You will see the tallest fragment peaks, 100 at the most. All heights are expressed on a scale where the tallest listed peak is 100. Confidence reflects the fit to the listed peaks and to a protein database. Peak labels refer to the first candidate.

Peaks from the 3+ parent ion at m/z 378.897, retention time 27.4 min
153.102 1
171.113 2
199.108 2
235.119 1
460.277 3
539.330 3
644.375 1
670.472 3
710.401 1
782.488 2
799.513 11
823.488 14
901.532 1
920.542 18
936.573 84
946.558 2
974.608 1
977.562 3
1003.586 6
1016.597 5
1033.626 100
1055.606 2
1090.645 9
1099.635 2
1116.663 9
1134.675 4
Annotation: 670.472 y5, 799.513 y6, 936.573 y7, 1033.626 y8, 199.108 b2, 1003.586 b8, 782.488 y6-NH3, 460.277 y7-NH3^2+, 1016.597 y8-NH3, 171.113 a2, 1134.675 prec, 235.119 PH internal
Suggested sequence: TPHERLRIL
Estimated confidence: very strong
Mods: none
Formula: C50H87N17O13
Calculated mass: 1133.6669 Da
Matched intensity: 77%
Backbone bonds with an ion: 5 of 8
Protein match: NADH dehydrogenase [ubiquinone] 1 alpha subcomplex subunit 5 (NDUFA5, Q16718)
Residues: 19-27
Organism: Homo sapiens
Residues the ladder does not order: R5-I8

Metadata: Sample source (organism): Homo sapiens. Enzyme: none (no digestion step). Acquisition instrument: Q Exactive.